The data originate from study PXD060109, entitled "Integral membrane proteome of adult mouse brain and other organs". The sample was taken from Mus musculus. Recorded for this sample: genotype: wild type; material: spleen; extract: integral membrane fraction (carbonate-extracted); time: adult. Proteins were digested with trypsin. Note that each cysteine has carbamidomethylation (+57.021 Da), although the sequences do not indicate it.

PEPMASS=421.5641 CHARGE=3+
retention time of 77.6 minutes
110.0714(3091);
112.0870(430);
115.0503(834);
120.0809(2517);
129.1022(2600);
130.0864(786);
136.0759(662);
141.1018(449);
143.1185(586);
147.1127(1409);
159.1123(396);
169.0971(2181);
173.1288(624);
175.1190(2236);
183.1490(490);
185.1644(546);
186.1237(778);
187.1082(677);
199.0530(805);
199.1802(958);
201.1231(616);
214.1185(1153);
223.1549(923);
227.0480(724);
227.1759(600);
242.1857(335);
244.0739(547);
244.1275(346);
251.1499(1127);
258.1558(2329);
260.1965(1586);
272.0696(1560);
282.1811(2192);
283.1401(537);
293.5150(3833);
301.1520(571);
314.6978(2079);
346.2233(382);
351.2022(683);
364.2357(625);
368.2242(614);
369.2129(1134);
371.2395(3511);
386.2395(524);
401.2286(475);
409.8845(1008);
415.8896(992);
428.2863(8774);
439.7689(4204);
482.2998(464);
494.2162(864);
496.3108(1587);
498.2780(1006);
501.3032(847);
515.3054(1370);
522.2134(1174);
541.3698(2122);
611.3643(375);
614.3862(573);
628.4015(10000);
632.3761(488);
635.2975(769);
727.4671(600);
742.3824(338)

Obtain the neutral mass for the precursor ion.
1261.670 Da, from (m/z − 1.00728) × 3.

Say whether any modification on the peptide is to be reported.
Yes - ammonia loss on Q2.

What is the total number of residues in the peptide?
Residue count: 10.

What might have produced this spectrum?
CQ(-17.03)LHLLPSRR
Conf.: 90%

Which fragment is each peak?
110.07 = immonium H, 112.09 = immonium R-NH3, 175.12 = y1, 244.07 = a2, 258.16 = y4²⁺, 272.07 = b2, 293.52 = y7³⁺, 314.70 = y5²⁺, 364.24 = internal LHL, 371.24 = y6²⁺, 401.23 = y3-NH3, 415.89 = prec-NH3³⁺, 439.77 = y7²⁺, 494.22 = a4, 496.31 = y8²⁺, 498.28 = y4-NH3, 515.31 = y4, 522.21 = b4, 611.36 = y5-NH3, 635.30 = b5